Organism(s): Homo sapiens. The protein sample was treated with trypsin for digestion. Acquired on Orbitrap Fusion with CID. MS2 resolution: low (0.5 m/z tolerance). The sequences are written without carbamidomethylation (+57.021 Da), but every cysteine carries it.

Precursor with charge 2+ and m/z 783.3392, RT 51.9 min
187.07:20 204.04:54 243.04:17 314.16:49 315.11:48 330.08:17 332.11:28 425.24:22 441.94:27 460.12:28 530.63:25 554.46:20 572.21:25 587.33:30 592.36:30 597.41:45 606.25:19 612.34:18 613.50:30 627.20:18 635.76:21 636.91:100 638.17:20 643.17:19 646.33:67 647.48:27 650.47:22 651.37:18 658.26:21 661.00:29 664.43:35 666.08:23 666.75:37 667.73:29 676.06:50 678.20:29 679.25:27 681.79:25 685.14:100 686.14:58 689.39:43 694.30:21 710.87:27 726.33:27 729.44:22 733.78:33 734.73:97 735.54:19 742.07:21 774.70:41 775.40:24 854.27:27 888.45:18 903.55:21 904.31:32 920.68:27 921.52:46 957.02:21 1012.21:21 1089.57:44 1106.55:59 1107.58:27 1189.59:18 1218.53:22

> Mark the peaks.
m/z 204.04: y2 +GQ
m/z 332.11: y3 +Q
m/z 460.12: y4 +Q
m/z 646.33: y5 +W
m/z 888.45: y7 +NQ
m/z 243.04: b2 +NQ
m/z 330.08: b3 +S
m/z 678.20: b6 +QGY
m/z 1106.55: b9 +NQW
m/z 187.07: y2-NH3
m/z 314.16: y3-H2O
m/z 774.70: prec-H2O²⁺
m/z 647.48: y5 M+1
m/z 1107.58: b9 M+1

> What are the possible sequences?
NQSQGYNQWQQGQ
Est. probability: 99%
Could also be: none close

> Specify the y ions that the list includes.
y2, y3, y4, y5 and y7.